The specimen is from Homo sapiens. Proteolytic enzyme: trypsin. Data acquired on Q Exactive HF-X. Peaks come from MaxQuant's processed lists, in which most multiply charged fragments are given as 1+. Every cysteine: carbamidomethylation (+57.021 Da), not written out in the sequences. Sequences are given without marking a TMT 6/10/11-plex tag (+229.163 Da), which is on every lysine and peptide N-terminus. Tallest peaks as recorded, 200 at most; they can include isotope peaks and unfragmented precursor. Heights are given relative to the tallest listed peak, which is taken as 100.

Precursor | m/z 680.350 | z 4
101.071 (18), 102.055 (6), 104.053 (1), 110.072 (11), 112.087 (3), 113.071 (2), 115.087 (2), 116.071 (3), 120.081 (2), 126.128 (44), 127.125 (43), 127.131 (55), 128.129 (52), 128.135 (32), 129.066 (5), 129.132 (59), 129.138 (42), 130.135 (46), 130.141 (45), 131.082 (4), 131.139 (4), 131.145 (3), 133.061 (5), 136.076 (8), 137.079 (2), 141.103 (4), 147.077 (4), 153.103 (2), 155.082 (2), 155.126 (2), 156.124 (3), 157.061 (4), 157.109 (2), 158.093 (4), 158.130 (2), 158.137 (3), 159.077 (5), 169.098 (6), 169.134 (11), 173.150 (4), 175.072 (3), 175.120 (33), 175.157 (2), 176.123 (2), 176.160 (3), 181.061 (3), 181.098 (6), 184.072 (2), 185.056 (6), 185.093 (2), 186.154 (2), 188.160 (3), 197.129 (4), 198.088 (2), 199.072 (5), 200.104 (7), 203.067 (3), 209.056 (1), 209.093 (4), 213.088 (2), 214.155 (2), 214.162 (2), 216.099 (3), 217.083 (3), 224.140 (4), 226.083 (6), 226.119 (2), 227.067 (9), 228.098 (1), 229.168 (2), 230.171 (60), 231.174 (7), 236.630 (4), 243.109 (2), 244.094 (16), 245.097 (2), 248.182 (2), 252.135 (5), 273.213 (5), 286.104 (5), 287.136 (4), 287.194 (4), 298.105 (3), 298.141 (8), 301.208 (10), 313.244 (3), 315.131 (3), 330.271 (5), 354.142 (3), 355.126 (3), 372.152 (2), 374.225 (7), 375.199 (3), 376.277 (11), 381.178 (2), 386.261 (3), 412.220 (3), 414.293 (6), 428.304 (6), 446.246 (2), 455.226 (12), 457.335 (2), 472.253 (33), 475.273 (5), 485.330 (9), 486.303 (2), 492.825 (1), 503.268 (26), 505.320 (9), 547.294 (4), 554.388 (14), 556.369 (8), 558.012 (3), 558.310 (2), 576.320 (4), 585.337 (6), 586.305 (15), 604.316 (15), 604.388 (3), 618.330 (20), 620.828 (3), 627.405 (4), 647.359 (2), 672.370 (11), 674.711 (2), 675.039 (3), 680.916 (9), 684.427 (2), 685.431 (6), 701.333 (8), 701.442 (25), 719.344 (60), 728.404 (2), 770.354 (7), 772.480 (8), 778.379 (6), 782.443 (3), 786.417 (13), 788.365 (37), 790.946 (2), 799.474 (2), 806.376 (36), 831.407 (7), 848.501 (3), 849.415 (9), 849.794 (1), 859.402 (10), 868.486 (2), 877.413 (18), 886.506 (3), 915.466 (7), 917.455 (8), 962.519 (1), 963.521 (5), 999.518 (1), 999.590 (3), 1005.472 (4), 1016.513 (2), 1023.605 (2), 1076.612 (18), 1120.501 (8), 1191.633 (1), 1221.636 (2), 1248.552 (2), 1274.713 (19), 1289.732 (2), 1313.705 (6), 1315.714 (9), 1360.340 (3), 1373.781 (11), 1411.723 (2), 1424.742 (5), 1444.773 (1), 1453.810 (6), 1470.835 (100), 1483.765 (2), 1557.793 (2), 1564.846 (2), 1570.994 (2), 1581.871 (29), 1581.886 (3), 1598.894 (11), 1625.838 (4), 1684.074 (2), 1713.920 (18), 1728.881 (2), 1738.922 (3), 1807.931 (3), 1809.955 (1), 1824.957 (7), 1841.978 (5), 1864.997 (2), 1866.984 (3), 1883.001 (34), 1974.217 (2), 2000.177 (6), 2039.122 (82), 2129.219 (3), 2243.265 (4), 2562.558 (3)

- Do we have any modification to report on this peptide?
  Negative.

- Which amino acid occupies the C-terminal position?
  R, that is, arginine.

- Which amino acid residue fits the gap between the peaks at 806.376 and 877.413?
  Delta = 71.037; match: alanine (A) (residue mass 71.037).

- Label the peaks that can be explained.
  imm. Q	101.071
imm. E	102.055
imm. M	104.053
imm. R-NH3	112.087
tag reporter	126.128
tag reporter	127.125
tag reporter	127.131
tag reporter	128.129
tag reporter	128.135
tag reporter	129.132
tag reporter	129.138
tag reporter	130.135
tag reporter	130.141
SA-CO internal	131.082
tag reporter	131.139
tag reporter	131.145
PA-CO internal	141.103
y1-H2O	157.109
y1-NH3	158.093
SA internal	159.077
PA internal	169.098
PV-CO internal	169.134
DS-CO internal	175.072
y1	175.120
y1 isotope	176.123
DS-H2O internal	185.056
PV internal	197.129
SE-H2O internal	199.072
AQ internal	200.104
DS internal	203.067
QD-CO internal	216.099
SE internal	217.083
QP internal	226.119
whole tag	230.171
whole tag isotope	231.174
y4 2+	236.630
QD internal	244.094
QD internal isotope	245.097
y2-NH3	287.136
b1	287.194
PAE internal	298.141
AQD internal	315.131
QDQ internal	372.152
b2	374.225
y3	375.199
NSLP internal	412.220
y4-NH3	455.226
VK internal	457.335
y4	472.253
a3	475.273
b3	503.268
PVK internal	554.388
a4	576.320
y5	585.337
b4-H2O	586.305
b4	604.316
y6	672.370
PVKM internal	685.431
b5-H2O	701.333
b5	719.344
a6	778.379
y7	786.417
b6-H2O	788.365
y12-H2O 2+	790.946
PVKMN internal	799.474
b6	806.376
a7	849.415
b7-H2O	859.402
b7	877.413
PVKMNS internal	886.506
y8	917.455
b8	1005.472
b9	1120.501
b10	1248.552
y9	1274.713
y10	1373.781
y11-NH3	1453.810
y11	1470.835
y12-NH3	1581.871
y12	1598.894
y13	1713.920
y14-NH3	1824.957
y14	1841.978

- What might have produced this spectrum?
  GSETDSAQDQPVKMNSLPAER, probability 99%

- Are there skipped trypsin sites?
  No cut occurred after K13, so the count is 1.